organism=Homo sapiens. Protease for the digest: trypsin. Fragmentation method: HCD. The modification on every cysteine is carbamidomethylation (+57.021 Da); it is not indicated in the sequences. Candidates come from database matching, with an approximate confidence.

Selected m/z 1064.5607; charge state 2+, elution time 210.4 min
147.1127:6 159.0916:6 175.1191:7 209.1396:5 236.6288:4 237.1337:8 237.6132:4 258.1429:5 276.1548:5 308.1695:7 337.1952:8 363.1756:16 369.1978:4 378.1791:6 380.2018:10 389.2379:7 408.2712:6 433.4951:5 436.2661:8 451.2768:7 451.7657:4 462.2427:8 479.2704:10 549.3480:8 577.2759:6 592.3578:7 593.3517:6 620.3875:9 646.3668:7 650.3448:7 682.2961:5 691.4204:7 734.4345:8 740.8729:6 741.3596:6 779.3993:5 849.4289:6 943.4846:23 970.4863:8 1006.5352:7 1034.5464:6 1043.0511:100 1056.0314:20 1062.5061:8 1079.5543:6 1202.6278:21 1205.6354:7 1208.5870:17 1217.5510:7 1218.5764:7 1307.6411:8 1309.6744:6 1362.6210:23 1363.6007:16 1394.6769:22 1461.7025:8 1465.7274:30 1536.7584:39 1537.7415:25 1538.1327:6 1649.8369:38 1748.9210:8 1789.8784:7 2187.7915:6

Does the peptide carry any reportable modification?
Affirmative: carbamylation on the N-terminus.

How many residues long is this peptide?
Residues: 19.

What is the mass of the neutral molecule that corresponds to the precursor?
Taking the proton mass 1.00728 off the m/z and then multiplying by 2 gives 2127.107 Da.

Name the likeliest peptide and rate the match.
  [+43.0058]-KAHVLAASVEQATENFLEK (confidence 0.99)

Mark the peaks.
y1+ 147.1127 | int(HV-CO) 209.1396 | int(HV) 237.1337 | y2-H2O+ 258.1429 | y2+ 276.1548 | int(AHV) 308.1695 | b3-NH3+ 363.1756 | b3+ 380.2018 | y3+ 389.2379 | a4+ 451.2768 | b9-H2O++ 451.7657 | b4-NH3+ 462.2427 | b4+ 479.2704 | b5+ 592.3578 | b6-NH3+ 646.3668 | y5+ 650.3448 | b7+ 734.4345 | y6+ 779.3993 | y17++ 943.4846 | y18-NH3++ 970.4863 | parent-NH3++ 1056.0314 | y9-NH3+ 1062.5061 | y9+ 1079.5543 | y10+ 1208.5870 | y11+ 1307.6411 | y12+ 1394.6769 | y13+ 1465.7274 | y14+ 1536.7584 | y15+ 1649.8369 | y16+ 1748.9210

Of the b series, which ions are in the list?
b3, b4, b5 and b7.

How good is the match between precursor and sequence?
The m/z calculates to 1064.5553, so the error is +5.1 ppm.

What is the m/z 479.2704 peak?
The ion b4+ gives the peak at m/z 479.2704; it corresponds to the first 4 residues (KAHV), charge 1+.